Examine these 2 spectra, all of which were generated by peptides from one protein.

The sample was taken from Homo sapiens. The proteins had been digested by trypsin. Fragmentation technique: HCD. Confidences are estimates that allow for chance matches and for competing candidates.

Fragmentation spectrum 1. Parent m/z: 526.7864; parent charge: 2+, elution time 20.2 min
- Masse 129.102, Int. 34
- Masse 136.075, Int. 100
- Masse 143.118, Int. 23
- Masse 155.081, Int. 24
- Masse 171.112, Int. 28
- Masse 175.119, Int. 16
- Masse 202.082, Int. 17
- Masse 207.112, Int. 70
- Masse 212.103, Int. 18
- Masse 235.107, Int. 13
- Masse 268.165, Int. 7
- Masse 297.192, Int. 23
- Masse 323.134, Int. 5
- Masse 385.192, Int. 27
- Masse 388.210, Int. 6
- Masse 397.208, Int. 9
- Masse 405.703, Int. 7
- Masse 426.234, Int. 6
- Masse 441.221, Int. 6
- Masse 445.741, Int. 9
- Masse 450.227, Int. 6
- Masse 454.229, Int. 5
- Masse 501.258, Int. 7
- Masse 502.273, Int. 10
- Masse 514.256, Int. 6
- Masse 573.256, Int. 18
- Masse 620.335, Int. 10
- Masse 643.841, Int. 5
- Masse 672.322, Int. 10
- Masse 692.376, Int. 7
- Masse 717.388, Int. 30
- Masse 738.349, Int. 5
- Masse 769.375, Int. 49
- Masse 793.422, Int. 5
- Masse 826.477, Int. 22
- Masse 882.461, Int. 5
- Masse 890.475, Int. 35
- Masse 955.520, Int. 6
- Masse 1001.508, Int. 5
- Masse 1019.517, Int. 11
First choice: AVLPVTC(cam)HR (high)
Matched peaks: 769.375: y6 | 171.112: b2 | 385.192: y6^2 | 143.118: a2 | 573.256: y4 | 175.119: y1 | 672.322: y5 | 882.461: y7

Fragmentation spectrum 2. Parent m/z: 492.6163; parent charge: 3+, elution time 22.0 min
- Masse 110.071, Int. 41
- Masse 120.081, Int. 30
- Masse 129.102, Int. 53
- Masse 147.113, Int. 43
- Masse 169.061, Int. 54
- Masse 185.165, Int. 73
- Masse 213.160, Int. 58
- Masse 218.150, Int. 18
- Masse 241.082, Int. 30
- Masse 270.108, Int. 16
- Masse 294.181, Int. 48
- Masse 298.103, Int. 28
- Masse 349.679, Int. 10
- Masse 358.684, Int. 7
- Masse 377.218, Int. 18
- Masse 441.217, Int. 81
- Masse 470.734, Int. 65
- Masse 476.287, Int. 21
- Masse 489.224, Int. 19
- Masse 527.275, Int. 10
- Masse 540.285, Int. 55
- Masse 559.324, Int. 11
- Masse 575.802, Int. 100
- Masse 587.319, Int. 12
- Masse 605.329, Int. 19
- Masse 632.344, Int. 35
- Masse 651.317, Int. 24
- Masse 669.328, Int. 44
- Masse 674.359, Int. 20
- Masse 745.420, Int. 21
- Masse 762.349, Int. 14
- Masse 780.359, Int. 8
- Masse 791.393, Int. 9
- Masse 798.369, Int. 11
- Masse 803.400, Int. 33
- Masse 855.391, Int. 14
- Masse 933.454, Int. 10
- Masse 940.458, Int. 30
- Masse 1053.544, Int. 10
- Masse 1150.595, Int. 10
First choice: VLIPIHEANRDAK (high)
Matched peaks: 575.802: y10^2 | 185.165: a2 | 470.734: y8^2 | 213.160: b2 | 129.102: y1-H2O | 147.113: y1 | 110.071: imm(H) | 632.344: y11^2 | 803.400: y7 | 940.458: y8 | 674.359: y6 | 218.150: y2 | 1150.595: y10 | 1053.544: y9 | 527.275: y9^2

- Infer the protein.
  Dedicator of cytokinesis protein 7 (DOCK7, Q96N67).